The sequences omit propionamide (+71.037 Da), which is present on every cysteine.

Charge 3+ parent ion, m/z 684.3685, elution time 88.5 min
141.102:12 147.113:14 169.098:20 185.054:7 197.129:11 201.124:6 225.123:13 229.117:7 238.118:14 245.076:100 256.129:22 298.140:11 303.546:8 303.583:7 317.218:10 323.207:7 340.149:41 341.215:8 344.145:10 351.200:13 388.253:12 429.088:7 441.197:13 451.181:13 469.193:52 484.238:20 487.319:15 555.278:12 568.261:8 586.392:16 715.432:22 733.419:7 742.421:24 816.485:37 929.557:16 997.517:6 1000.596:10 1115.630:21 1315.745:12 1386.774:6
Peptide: [Gln->pyro-Glu]-QLDEVPASIDALTEVVAAVK
Reliability: high
Modified residues: cyclisation to pyroglutamate on the N-terminus
Elemental formula: C91H151N21O32
Mass error: +0.1 ppm
Bonds covered: 16 of 19
Organism: Bos taurus
Measured neutral mass: 2050.084 Da
Peak annotations: {"141.102": "internal-PA-CO", "147.113": "y1", "169.098": "internal-PA", "197.129": "a2", "201.124": "internal-SI", "225.123": "b2", "229.117": "internal-LD", "238.118": "internal-PAS-H2O", "245.076": "internal-DE", "256.129": "internal-PAS", "317.218": "y3", "340.149": "b3", "341.215": "internal-VVAA", "344.145": "internal-DEV", "388.253": "y4", "441.197": "a4", "451.181": "b4-H2O", "469.193": "b4", "484.238": "internal-PASID", "487.319": "y5", "555.278": "internal-PASIDA", "568.261": "b5", "586.392": "y6", "715.432": "y7", "733.419": "y15-H2O(2+)", "742.421": "y15(2+)", "816.485": "y8", "929.557": "y9", "1000.596": "y10", "1115.630": "y11", "1315.745": "y13", "1386.774": "y14"}

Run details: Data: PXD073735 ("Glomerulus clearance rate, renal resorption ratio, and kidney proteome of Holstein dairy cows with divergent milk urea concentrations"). In terms of species, the sample is from Bos taurus. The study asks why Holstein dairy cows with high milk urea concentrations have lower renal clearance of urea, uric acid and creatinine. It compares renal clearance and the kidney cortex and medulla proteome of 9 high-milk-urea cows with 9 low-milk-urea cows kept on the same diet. Proteolysis was carried out with trypsin. The experiment used Q Exactive HF as its mass spectrometer.